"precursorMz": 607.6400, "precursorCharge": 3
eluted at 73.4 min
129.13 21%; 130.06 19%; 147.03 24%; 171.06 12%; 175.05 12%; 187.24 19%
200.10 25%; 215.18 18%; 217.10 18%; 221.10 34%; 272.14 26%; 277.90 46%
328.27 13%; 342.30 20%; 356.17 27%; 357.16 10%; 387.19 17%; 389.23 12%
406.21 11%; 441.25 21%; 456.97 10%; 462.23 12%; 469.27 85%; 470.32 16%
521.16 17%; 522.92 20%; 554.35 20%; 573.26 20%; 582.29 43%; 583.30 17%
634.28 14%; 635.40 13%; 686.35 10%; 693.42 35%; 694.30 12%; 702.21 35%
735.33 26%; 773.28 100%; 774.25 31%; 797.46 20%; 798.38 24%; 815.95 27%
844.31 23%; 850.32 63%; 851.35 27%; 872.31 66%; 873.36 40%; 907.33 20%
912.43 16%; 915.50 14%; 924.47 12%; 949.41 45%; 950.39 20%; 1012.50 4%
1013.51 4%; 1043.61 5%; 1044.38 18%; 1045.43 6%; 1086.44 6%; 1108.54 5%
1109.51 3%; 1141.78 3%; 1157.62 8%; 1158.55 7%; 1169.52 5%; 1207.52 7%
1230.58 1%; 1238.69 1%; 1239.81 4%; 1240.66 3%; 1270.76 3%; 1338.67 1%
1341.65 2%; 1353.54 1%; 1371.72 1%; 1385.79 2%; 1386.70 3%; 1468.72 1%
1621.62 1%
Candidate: ERSSLEAVVDTLDQMK
P(correct): 98%
Next best: -
PTMs: none; Theoretical neutral mass: 1819.8986 Da; Matched intensity: 45%; Cleavages seen: 12 of 15; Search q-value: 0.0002; Measured neutral mass: 1819.898 Da
Peak labels:
773.28,b7+
872.31,b8+
850.32,y7+
277.90,y2+
949.41,y8+
873.36,b8+ iso1
702.21,b6+
774.25,b7+ iso1
356.17,b3-NH3+
851.35,y7+ iso1
735.33,y6+
147.03,y1+
573.26,b5+
950.39,y8+ iso1
187.24,b3++
521.16,y4+
387.19,b7++
634.28,y5+
406.21,y3+
1086.44,b10+
1169.52,b11-H2O+

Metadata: The proteins had been digested by trypsin. The spectra come from Orbitrap Fusion, and fragmentation was by HCD. Fragments were measured at unit resolution, so match them within 0.5 m/z.